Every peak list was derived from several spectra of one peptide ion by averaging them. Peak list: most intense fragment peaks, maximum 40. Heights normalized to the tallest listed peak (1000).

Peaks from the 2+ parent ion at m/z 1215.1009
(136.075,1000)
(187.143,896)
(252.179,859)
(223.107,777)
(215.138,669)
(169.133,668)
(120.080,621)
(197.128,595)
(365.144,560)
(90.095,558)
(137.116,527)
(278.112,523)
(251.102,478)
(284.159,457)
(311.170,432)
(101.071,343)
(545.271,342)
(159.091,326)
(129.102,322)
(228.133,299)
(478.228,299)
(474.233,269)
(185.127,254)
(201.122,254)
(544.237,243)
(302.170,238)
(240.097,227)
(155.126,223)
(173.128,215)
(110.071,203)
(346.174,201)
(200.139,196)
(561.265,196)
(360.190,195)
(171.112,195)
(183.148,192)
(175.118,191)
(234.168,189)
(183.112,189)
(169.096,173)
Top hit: TISYNLPVYNAFGMIEQ[+0.9840]EIPK[+0.9840] [30%]; TISYNLPVYN[+0.9840]AFGMIEQEIPK[+0.9840] [20%]; TISYN[+0.9840]LPVYNAFGMIEQEIPK[+0.9840] [5%]
Peak labels (first sequence): b2 = 215.138, b3 = 302.170, b2-H2O = 197.128, b3-H2O = 284.159, b5-H2O = 561.265, a2 = 187.143, PVY internal = 360.190, SYN internal = 365.144, PVYN internal = 474.233, ISYN internal = 478.228, PVYNA internal = 545.271, imm(F) = 120.080, imm(Y) = 136.075

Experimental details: Source species: Escherichia coli. Fragmentation = HCD.